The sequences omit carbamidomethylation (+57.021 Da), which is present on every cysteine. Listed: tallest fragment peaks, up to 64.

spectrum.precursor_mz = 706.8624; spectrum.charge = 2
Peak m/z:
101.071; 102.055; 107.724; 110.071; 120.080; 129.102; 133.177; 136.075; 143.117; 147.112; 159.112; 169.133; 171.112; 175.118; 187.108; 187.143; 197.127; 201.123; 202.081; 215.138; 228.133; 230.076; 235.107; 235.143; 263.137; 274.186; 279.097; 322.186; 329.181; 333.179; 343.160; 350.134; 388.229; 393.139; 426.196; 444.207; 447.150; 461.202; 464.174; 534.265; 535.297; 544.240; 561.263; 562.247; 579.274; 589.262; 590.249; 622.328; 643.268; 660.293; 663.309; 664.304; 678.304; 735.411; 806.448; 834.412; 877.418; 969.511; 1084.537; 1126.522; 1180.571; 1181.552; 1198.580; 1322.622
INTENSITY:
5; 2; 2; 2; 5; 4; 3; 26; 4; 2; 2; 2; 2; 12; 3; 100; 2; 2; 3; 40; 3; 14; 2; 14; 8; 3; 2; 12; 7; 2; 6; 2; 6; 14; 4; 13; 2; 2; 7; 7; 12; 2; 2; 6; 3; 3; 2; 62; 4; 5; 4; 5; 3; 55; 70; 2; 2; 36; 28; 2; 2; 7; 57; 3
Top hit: TLNDYAISFNVR (0.99)
Modifications: none; Calculated mass: 1411.7096 Da; Mass error: +0.5 ppm; Explained intensity: 84%; Bond coverage: 10 of 11; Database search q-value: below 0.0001; From protein: Uncharacterized protein (MARPO_0108s0018, A0A2R6WCU2); Protein's organism: Marchantia polymorpha; Measured neutral mass: 1411.710 Da; Order not fixed by the main ion series: T1-L2
Peak labels: 120.080 = immonium F, 136.075 = immonium Y, 175.118 = y1, 187.143 = a2, 197.127 = b2-H2O, 201.123 = int IS, 202.081 = int ND-CO, 215.138 = b2, 228.133 = int LN, 230.076 = int ND, 235.107 = int YA, 274.186 = y2, 279.097 = int DY, 329.181 = b3, 343.160 = int LND, 350.134 = int DYA, 388.229 = y3, 393.139 = int NDY, 426.196 = b4-H2O, 444.207 = b4, 464.174 = int NDYA, 535.297 = y4, 589.262 = b5-H2O, 590.249 = b5-NH3, 622.328 = y5, 660.293 = b6-H2O, 678.304 = b6, 735.411 = y6, 806.448 = y7, 969.511 = y8, 1084.537 = y9, 1180.571 = y10-H2O, 1181.552 = y10-NH3, 1198.580 = y10

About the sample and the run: Sampled organism(s): Marchantia polymorpha. Experimental condition: run type: fraction series; material: thallus with rhizoids; pooled conditions: Tak-1, Tak-2, Mpfer-1, Mpmri-1; extract: strong cation exchange fractionation; fraction: SCX fraction 8. The peptides result from digestion with trypsin. Mass spectrometer: Q Exactive Plus. Fragmentation method: HCD.